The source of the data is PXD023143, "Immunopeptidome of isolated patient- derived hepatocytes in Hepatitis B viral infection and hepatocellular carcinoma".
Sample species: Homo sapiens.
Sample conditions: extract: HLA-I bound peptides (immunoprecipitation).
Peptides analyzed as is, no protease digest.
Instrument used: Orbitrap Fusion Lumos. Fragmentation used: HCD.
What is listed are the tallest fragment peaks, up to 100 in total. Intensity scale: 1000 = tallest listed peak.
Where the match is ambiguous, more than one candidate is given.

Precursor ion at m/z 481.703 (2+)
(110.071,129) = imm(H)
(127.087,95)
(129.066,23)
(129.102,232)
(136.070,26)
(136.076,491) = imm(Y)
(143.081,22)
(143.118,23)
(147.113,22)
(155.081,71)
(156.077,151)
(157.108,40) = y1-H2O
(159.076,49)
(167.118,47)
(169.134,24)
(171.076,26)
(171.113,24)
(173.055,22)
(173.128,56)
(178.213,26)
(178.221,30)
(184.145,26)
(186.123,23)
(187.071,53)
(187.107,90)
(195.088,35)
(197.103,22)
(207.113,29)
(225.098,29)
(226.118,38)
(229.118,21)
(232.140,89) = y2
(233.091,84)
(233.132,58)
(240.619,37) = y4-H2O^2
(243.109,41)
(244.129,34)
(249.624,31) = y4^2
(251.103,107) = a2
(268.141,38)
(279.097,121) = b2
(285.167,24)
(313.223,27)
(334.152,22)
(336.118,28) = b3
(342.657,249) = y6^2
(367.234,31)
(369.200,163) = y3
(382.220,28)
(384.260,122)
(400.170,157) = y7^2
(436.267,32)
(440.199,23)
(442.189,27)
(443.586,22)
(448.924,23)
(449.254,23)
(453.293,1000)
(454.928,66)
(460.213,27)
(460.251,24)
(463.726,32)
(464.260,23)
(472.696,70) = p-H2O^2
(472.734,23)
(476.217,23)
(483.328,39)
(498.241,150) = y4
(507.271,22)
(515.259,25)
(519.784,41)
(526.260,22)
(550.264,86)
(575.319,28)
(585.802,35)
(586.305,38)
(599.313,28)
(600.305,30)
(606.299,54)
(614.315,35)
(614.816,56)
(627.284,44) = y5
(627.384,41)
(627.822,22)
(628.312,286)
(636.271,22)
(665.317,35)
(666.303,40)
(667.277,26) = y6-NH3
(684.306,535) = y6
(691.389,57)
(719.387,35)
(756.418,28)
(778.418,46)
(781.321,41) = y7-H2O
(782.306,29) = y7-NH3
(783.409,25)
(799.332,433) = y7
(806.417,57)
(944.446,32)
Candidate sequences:
1) YDGEEHGR, 0.99
Modifications: none
Molecular formula: C39H55N13O16
Calculated monoisotopic mass: 961.3890 Da
Matched intensity: 40%
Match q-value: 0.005
Source protein: Exocyst complex component 6B (EXOC6B, Q9Y2D4)
Residues: 41-48